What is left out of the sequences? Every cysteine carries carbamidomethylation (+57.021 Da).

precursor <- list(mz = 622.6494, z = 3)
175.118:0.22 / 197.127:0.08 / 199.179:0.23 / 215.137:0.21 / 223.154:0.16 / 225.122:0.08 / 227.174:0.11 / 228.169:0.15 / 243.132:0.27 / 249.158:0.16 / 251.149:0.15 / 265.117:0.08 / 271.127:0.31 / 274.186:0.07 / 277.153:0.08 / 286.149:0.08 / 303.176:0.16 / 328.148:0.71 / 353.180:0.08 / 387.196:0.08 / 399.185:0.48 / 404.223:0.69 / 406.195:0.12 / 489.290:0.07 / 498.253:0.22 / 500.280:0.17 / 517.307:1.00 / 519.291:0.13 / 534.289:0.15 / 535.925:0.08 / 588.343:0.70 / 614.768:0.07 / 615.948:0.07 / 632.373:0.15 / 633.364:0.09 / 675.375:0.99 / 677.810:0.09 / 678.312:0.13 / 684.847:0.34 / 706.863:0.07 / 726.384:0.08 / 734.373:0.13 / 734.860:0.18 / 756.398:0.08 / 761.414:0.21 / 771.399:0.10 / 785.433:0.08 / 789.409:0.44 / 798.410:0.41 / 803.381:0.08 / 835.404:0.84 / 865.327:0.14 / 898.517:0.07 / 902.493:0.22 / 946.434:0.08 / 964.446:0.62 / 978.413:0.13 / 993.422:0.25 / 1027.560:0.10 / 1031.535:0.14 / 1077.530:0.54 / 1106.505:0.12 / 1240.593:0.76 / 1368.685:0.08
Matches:
#1 (fo)-EIGAVKYLECSALTQR 0.90
Mods: formylation on the N-terminus | Theoretical neutral mass: 1864.9353 Da | Bonds covered: 14 of 15 | Protein match: Ras-related C3 botulinum toxin substrate 1 (Rac1, P63001) | Residues whose order the peaks leave open: E1-I2
Peak assignments:
- y1, 175.118
- int. LT-H2O, 197.127
- int. LT, 215.137
- int. VK, 228.169
- a2, 243.132
- int. YL-CO, 249.158
- b2, 271.127
- int. YL, 277.153
- y2-NH3, 286.149
- y2, 303.176
- b3, 328.148
- y3-NH3, 387.196
- b4, 399.185
- y3, 404.223
- int. YLE, 406.195
- b5, 498.253
- y4-NH3, 500.280
- y4, 517.307
- int. KYLE, 534.289
- y5, 588.343
- y6, 675.375
- y11++, 684.847
- y12++, 734.373
- a7, 761.414
- b7-H2O, 771.399
- b7, 789.409
- y14++, 798.410
- y7, 835.404
- b8, 902.493
- y8-H2O, 946.434
- y8, 964.446
- b9, 1031.535
- y9, 1077.530
- y10, 1240.593
- y11, 1368.685

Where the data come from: The material is from Mus musculus. GST-Rac1-G15A pull-down on glutathione beads from fMLP-treated neutrophils; short SDS-PAGE, in-gel trypsin digestion, high-pH reversed-phase fractionation into four fractions (Oasis HLB tips); nanoLC-MS/MS on Orbitrap with FAIMS-Pro. Sample conditions: material: neutrophils; treatment: fMLP; bait GST-Rac1-G15A; extract: GST-Rac1-G15A pull-down, high-pH reversed-phase fractions. Digestion was done with trypsin. Acquired on Orbitrap Fusion Lumos with HCD.